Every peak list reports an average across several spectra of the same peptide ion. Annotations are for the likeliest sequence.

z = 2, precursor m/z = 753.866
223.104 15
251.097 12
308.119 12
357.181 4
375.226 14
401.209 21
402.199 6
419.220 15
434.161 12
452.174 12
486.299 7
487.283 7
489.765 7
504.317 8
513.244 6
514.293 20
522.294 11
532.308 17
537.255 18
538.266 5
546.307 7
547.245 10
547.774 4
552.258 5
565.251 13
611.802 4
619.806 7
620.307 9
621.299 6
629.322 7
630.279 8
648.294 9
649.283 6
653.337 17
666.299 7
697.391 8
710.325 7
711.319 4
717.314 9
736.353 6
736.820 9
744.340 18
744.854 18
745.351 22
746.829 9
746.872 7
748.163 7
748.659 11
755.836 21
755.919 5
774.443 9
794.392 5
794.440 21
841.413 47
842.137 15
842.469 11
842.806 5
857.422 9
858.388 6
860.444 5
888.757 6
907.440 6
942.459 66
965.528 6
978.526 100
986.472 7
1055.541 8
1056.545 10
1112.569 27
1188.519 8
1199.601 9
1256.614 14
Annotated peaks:
375.226 y3
522.294 y4
653.337 y5
841.413 y7
942.459 y8
1055.541 y9
1112.569 y10
1199.601 y11
1256.614 y12
710.325 y13++
251.097 b2
308.119 b3
452.174 b5
565.251 b6
666.299 b7
736.353 y6-H2O
547.774 y10-H2O++
619.806 y12-H2O++
620.307 y12-NH3++
434.161 b5-H2O
547.245 b6-H2O
648.294 b7-H2O
223.104 a2
537.255 a6
744.854 parent-H2O++
745.351 parent-NH3++
538.266 a6 iso1
1056.545 y9 iso1
Hits: {"SYGSGLTSTMFSLR": "99%"}
Modifications: none
Calculated mass: 1505.7184 Da
Bonds covered: 10 of 13
Residues whose order the peaks leave open: S8-T9, S12-R14

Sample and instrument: The sample is from Zea mays. Acquired with CID fragmentation.